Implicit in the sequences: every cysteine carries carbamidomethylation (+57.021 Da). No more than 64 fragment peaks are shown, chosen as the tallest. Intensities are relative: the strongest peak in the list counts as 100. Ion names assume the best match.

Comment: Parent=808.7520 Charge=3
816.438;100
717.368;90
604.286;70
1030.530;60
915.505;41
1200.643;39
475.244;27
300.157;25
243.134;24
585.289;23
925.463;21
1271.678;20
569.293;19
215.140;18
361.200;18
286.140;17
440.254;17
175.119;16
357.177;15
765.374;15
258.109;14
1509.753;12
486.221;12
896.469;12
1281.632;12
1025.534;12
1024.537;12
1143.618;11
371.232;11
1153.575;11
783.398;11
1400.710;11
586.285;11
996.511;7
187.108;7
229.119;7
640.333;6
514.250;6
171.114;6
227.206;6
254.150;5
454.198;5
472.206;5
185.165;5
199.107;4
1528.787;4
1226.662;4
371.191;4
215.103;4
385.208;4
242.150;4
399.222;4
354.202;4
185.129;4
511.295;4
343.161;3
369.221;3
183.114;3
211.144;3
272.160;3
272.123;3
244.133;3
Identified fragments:
y1 +R	175.119
y2 +W	361.200
y3 +N	475.244
y4 +E	604.286
y5 +L	717.368
y6 +V	816.438
y7 +V	915.505
y8 +D	1030.530
y9 +L	1143.618
y10 +G	1200.643
y11 +A	1271.678
y12 +E	1400.710
y13 +Q	1528.787
b2 +LE	243.134
b3 +G	300.157
b4 +V	399.222
b5 +D	514.250
b6 +A	585.289
b8 +PT	783.398
b9 +L	896.469
b10 +Q	1024.537
b11 +E	1153.575
b13 +AG	1281.632
b15 +LD	1509.753
y4-H2O	586.285
b8-H2O	765.374
a2	215.140
a3	272.160
a4	371.232
int GL	171.114
int VD-CO	187.108
int PT	199.107
int VD	215.103
int LD	229.119
int LQ	242.150
int QE	258.109
int GVD	272.123
int EGV	286.140
int GVDA	343.161
int LEN	357.177
int LQE	371.191
int GLDV	385.208
int PTLQ	440.254
int PTLQE	569.293
int PTLQEA	640.333
b10 isotope	1025.534
Sequence: LEGVDAPTLQEAGLDVVLENWR (very high, 99%)
Theoretical neutral mass: 2423.2333 Da
Explained intensity: 90%
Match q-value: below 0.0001
Source protein: Uncharacterized protein UPF0065 (Pden_0308, A1AYS8)
Residues: 222-243
Protein's organism: Paracoccus denitrificans
Residues whose order the peaks leave open: L1-E2, P7-T8

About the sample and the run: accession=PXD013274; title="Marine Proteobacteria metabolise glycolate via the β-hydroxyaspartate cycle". Material from Paracoccus denitrificans PD1222 was analysed. Recorded for this sample: strain: PD1222; material: cells; time: mid-exponential phase; extract: SDS lysate, tryptic peptides (SP3). Proteins were digested with trypsin. Run on Q Exactive.